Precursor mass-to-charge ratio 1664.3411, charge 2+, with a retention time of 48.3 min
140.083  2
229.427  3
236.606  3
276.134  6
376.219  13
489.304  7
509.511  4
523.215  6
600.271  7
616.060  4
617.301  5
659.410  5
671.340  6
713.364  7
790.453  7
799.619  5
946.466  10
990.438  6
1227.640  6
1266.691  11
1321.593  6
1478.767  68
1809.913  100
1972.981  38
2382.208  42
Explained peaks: y3 (376.219), y4 (489.304), y6 (659.410), y7 (790.453), y11 (1266.691), y13 (1478.767), y16 (1809.913), y17 (1972.981), y21 (2382.208), b3 (276.134), b7 (617.301), b10 (946.466), b13 (1227.640), b7-17 (600.271), b8-17 (713.364)
Likeliest peptide: GFAIGNGLTDPALQYPAYPDYALEMGLITQK
Chance of being right: 90%
PTMs: none; Calculated monoisotopic mass: 3326.6533 Da; Mass error: +4.3 ppm; Matched intensity: 88%; Cleavages seen: 12 of 30; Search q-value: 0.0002; Precursor neutral mass: 3326.668 Da; Residues the ladder does not order: G1-A3, I4-G7, L8-D10, P11-L13, P16-Y18, P19-D20, Y21-E24, G26-L27, T29-K31

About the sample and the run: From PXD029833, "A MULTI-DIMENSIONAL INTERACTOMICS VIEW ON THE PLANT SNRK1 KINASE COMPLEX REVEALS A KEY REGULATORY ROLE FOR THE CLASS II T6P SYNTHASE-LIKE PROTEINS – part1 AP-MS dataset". The biological material was derived from Arabidopsis thaliana. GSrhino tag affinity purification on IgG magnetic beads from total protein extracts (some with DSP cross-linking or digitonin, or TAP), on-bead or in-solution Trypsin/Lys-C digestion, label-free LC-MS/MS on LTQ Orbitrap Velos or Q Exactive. Digestion of the proteins employed trypsin.